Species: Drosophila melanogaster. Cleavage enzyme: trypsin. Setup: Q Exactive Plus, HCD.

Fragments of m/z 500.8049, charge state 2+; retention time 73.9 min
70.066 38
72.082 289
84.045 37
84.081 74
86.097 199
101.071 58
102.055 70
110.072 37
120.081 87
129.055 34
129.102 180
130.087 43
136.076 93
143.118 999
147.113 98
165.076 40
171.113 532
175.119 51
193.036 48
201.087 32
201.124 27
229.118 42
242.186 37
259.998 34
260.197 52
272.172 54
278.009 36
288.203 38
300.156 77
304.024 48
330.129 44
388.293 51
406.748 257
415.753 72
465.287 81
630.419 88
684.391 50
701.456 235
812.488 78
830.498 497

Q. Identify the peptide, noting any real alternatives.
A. AVEAELKLK
Reliability: 99%

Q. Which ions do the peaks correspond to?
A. 143.118: a2+, 171.113: b2+, 830.498: y7+, 72.082: imm(V), 406.748: y7-H2O++, 701.456: y6+, 86.097: imm(L/I), 129.102: y1-H2O+, 147.113: y1+, 630.419: y5+, 465.287: y8++, 812.488: y7-H2O+, 300.156: b3+, 84.081: imm(K-NH3), 415.753: y7++, 102.055: imm(E), 260.197: y2+, 388.293: y3+, 330.129: internal EAE, 130.087: y1-NH3+, 229.118: internal VE, 84.045: imm(E-H2O), 242.186: y2-H2O+, 201.087: internal EA, 201.124: internal VE-CO